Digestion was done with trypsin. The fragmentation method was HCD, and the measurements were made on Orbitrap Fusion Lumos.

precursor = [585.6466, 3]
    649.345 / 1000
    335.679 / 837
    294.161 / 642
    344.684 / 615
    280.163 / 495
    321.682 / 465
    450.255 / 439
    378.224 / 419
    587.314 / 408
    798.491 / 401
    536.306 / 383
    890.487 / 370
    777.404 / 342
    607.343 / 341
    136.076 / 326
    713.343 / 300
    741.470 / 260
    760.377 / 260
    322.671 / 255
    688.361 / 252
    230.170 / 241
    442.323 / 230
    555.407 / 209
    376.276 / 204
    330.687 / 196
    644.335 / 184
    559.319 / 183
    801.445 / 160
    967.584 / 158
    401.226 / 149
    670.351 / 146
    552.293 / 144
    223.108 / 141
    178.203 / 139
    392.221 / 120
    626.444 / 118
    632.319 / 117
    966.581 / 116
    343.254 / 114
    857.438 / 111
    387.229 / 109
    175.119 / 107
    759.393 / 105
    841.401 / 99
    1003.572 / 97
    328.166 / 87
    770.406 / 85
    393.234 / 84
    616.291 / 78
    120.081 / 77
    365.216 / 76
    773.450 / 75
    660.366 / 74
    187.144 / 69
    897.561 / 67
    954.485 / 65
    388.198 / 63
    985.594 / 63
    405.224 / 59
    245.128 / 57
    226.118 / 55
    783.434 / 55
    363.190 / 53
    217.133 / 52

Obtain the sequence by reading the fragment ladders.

Precursor (3+) at m/z 585.6466: neutral mass 1753.918 Da.

y ladder, starting at 19.018 for water plus a proton, read from the C-terminus:
y1 175.119: +156.101 = R
y? 616.291: +441.172 = a stretch of undetermined residues
y? 713.343: +97.052 = P
y? 841.401: +128.058 = Q
y? 954.485: +113.084 = L/I
Delta mass, final y ion to intact peptide (MH+): 800.44 = a stretch of undetermined residues

b ladder from the N-terminus, baseline proton = 1.007:
b1 393.234: +392.227 = Y with the terminal +229.16
b2 450.255: +57.021 = G
b3 587.314: +137.059 = H
b4 688.361: +101.047 = T
b5 801.445: +113.084 = L/I

Together the steps give (+229.16)-YGHTLLQP(441.172 Da)R, with each open stretch written as its mass. Mass does not tell L from I, so L stands for either.

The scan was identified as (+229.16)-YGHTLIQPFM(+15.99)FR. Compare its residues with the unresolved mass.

FM(+15.99)F weighs 441.172, for the gap of 441.172.
The whole peptide comes to 1753.918 Da, against 1753.918 measured.

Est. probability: 99%
Labelled peaks:
Imm-F: 120.081
Imm-Y: 136.076
y(1): 175.119
cleaved tag: 230.170
b(3)++: 294.161
b(4)-H2O++: 335.679
b(4)++: 344.684
b(5)-H2O++: 392.221
b(1): 393.234
b(5)++: 401.226
y(3)-CH4SO: 405.224
b(2): 450.255
y(4)-CH4SO: 552.293
a(3): 559.319
b(3): 587.314
y(4): 616.291
y(10)-H2O++: 644.335
y(5)-CH4SO: 649.345
a(4): 660.366
b(4)-H2O: 670.351
b(4): 688.361
y(5): 713.343
a(5): 773.450
y(6)-CH4SO: 777.404
b(5)-H2O: 783.434
b(5): 801.445
y(6): 841.401
y(7)-CH4SO: 890.487
y(7): 954.485
y(8)-CH4SO: 1003.572
Probably co-isolated: (+229.16)-LVLADGVSYAC(+57.02)K(+229.16) [z=3] - y(1) 376.276, b(2) 442.323, y(2) 536.306, b(3) 555.407, y(3) 607.343, b(4) 626.444, b(5) 741.470, y(4) 770.406, b(6) 798.491, y(5) 857.438, b(7) 897.561